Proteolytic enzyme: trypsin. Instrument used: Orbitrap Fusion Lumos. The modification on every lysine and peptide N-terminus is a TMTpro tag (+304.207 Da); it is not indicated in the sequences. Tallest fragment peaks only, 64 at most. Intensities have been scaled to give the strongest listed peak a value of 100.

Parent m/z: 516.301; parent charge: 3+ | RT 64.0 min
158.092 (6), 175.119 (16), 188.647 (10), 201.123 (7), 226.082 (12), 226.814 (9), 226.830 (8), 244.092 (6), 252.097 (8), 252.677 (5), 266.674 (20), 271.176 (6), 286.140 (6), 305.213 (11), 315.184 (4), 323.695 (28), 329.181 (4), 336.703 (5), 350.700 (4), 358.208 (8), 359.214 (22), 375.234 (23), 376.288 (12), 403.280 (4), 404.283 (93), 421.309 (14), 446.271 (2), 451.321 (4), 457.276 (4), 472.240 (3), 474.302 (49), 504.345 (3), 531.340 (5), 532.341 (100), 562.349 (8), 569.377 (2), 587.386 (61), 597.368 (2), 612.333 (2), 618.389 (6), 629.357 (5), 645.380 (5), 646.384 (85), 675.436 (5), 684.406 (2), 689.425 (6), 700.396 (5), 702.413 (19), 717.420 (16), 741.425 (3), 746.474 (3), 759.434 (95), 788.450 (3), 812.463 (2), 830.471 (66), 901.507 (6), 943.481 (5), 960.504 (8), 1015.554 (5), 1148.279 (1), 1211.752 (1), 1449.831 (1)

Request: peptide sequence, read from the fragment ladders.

With m/z 516.301 and charge 3+, the precursor has a neutral mass of 1545.881 Da.

From the C-terminus, the y series, with water plus one proton (19.018) as its origin:
y1 175.119: +156.101 = R
y3 375.234: +200.115 = possibly L/I + S, or T + V (order not shown)
y4 474.302: +99.068 = V
y5 587.386: +113.084 = L/I
y6 702.413: +115.027 = D
y7 759.434: +57.021 = G
y8 830.471: +71.037 = A
y9 901.507: +71.036 = A
y10 1015.554: +114.047 = N
Delta mass, final y ion to intact peptide (MH+): 531.33 = possibly A + R, or L/I + N, or Q + V, after taking off the terminal +304.21 (order not shown)

b ladder, read from the N-terminal end, beginning with a proton (1.007):
b1 404.283: +403.276 = V with the terminal +304.21
b2 532.341: +128.058 = Q
b3 646.384: +114.043 = N
b4 717.420: +71.036 = A
b5 788.450: +71.030 = A
b7 960.504: +172.054 = possibly D + G (order not shown)

Result: VQNAAGDLV<gap 200.115>R, incomplete where a mass is shown. L stands for leucine or isoleucine, which have the same mass.

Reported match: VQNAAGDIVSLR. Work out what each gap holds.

200.115 Da is SL, whose residues add up to 200.116.
Peptide mass: 1545.880 Da (calculated).

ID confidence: very high
Peak annotations:
- 175.119: y(1)
- 375.234: y(3)
- 474.302: y(4)
- 587.386: y(5)
- 702.413: y(6)
- 759.434: y(7)
- 830.471: y(8)
- 901.507: y(9)
- 1015.554: y(10)
- 404.283: b(1)
- 532.341: b(2)
- 646.384: b(3)
- 717.420: b(4)
- 788.450: b(5)
- 960.504: b(7)
- 158.092: y(1)-NH3
- 271.176: y(2)-NH3
- 358.208: y(3)-NH3
- 457.276: y(4)-NH3
- 569.377: y(5)-H2O
- 684.406: y(6)-H2O
- 741.425: y(7)-H2O
- 812.463: y(8)-H2O
- 629.357: b(3)-NH3
- 700.396: b(4)-NH3
- 943.481: b(7)-NH3
- 376.288: a(1)
- 504.345: a(2)
- 618.389: a(3)
- 689.425: a(4)
- 201.123: int(SL)
- 244.092: int(AGD)
- 286.140: int(GDI)
- 305.213: cleaved tag